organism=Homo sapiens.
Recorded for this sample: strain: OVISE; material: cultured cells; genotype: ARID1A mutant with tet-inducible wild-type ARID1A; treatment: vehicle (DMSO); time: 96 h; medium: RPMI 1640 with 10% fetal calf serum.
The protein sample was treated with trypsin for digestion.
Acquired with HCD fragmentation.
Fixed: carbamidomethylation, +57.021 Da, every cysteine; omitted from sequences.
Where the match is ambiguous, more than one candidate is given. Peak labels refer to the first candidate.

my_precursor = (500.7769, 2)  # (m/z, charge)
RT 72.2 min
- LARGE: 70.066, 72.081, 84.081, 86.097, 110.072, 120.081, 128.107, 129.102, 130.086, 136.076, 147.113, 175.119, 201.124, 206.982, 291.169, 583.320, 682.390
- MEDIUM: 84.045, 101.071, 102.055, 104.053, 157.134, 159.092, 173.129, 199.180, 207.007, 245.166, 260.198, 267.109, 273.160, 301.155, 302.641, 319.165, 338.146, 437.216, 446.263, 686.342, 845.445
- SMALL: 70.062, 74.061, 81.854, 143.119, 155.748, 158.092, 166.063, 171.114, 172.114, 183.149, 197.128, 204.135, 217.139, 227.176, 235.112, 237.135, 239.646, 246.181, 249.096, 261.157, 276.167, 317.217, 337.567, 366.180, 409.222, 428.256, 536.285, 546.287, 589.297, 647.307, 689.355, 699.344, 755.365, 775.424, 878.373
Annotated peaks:
- y1, 147.113
- y2, 246.181
- y3, 317.217
- y4, 446.263
- y5, 583.320
- y6, 682.390
- y7, 845.445
- b2, 319.165
- b6, 755.365
- y1-18, 129.102
- y1-17, 130.086
- y4-18, 428.256
- b2-18, 301.155
- a1, 128.107
- a2, 291.169
- int(AV-28), 143.119
- int(AV), 171.114
- int(VH), 237.135
- int(HE-18), 249.096
- int(HE), 267.109
- int(HEA), 338.146
- int(VHEA), 437.216
- immonium V, 72.081
- immonium E-18, 84.045
- immonium K-17, 84.081
- immonium L/I, 86.097
- immonium E, 102.055
- immonium H, 110.072
- immonium Y, 136.076
Assignment: (+42.01)-LYVHEAVK
Posterior probability: 99%
PTMs: acetylation on the N-terminus
Error: +0.3 ppm
Cleavages seen: 7 of 7
Protein's organism: Homo sapiens
Neutral mass: 999.539 Da